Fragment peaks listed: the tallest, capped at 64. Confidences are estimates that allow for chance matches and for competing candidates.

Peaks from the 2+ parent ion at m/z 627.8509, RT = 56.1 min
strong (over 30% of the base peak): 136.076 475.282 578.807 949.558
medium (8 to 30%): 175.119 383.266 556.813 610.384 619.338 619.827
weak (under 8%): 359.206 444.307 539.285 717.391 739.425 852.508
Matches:
1. AAYPLEHVAKR - 0.99
Molecular formula: C57H91N17O15; Intensity explained: 82%; Cleavages seen: 6 of 10; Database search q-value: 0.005; From protein: Phosphoenolpyruvate carboxykinase (ATP) (pckA, A5VX32); Species: Pseudomonas putida; Observed mass: 1253.687 Da; Residues whose order the peaks leave open: H7-K10
Annotated peaks: 136.08 -> imm. Y, 175.12 -> y1, 475.28 -> y8^2+, 556.81 -> y9^2+, 610.38 -> y5, 619.34 -> precursor-NH3^2+, 739.43 -> y6, 852.51 -> y7, 949.56 -> y8

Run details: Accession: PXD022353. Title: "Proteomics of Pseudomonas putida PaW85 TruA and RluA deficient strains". Taxonomy: Pseudomonas putida KT2440. Sample details: strain: PaW85 (KT2440 isogenic); material: whole cells; genotype: rluA deletion; medium: M9 glucose + casamino acids; time: mid-log phase. Proteins were proteolysed with trypsin. Instrument used: LTQ Orbitrap XL.